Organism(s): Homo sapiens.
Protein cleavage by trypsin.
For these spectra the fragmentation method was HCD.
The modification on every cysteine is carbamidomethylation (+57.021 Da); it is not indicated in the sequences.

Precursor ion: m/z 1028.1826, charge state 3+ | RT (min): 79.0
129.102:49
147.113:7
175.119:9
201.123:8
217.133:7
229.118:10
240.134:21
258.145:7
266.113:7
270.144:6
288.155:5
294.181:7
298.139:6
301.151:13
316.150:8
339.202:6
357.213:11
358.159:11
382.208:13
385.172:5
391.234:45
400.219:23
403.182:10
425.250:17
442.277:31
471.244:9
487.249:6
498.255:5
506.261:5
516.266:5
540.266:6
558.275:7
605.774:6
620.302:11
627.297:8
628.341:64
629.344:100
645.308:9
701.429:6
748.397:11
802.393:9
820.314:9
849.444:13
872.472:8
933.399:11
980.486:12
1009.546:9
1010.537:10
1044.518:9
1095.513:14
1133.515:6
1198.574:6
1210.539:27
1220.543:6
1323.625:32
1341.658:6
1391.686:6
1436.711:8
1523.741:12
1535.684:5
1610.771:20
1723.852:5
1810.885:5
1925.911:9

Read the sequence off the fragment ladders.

For the precursor at m/z 1028.1826 in charge state 3+, the neutral mass is 3081.526 Da.

y series from the C-terminal end, starting value H2O + H+ (19.018):
y1 147.113: +128.095 = K
y2 294.181: +147.068 = F
y3 391.234: +97.053 = P
y4 506.261: +115.027 = D
y5 620.302: +114.041 = N
y6 748.397: +128.095 = K
y7 849.444: +101.047 = T
y8 980.486: +131.042 = M
y9 1095.513: +115.027 = D
y10 1210.539: +115.026 = D
y11 1323.625: +113.086 = L/I
y12 1436.711: +113.086 = L/I
y13 1523.741: +87.030 = S
y14 1610.771: +87.030 = S
y15 1723.852: +113.081 = L/I
y16 1810.885: +87.033 = S
y17 1925.911: +115.026 = D
The whole peptide (MH+) lies 1156.62 above the last y ion, matching an unassigned stretch

b series, N-terminal end first, starting from the mass of a proton (1.007):
b 301.151: +300.144 = an unassigned stretch
b 400.219: +99.068 = V
b 487.249: +87.030 = S
b 802.393: +315.144 = an unassigned stretch
b 1044.518: +242.125 = a gap, perhaps E + L/I, or K + N

Joining the ladders at b 1044.518 and y 1925.911: 113.11 = L/I

Result: (300.144 Da)VS(315.144 Da)(242.125 Da)LDSLSSLLDDMTKNDPFK, incomplete where a mass is shown. L is written for L/I.

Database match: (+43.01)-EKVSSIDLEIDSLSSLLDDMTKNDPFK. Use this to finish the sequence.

The gap of 300.144 is (+43.01)-EK, calculated 300.143.
The gap of 315.144 is SID, calculated 315.143.
The gap of 242.125 is LE, calculated 242.127.
Its calculated mass is 3081.506 Da, and the precursor gives 3081.526.

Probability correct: 99%
Ions assigned: 147.113 -> y1 | 294.181 -> y2 | 391.234 -> y3 | 506.261 -> y4 | 620.302 -> y5 | 748.397 -> y6 | 849.444 -> y7 | 980.486 -> y8 | 1095.513 -> y9 | 1210.539 -> y10 | 605.774 -> y10^2 | 1323.625 -> y11 | 1436.711 -> y12 | 1523.741 -> y13 | 1610.771 -> y14 | 1723.852 -> y15 | 1810.885 -> y16 | 1925.911 -> y17 | 1198.574 -> y21^2 | 1391.686 -> y25^2 | 301.151 -> b2 | 400.219 -> b3 | 487.249 -> b4 | 802.393 -> b7 | 1044.518 -> b9 | 129.102 -> y1-H2O | 382.208 -> b3-H2O | 1341.658 -> b12-H2O | 270.144 -> int SSI-H2O | 288.155 -> int SSI | 298.139 -> int SID-H2O | 316.150 -> int SID | 358.159 -> int DLE | 403.182 -> int SSID | 471.244 -> int IDLE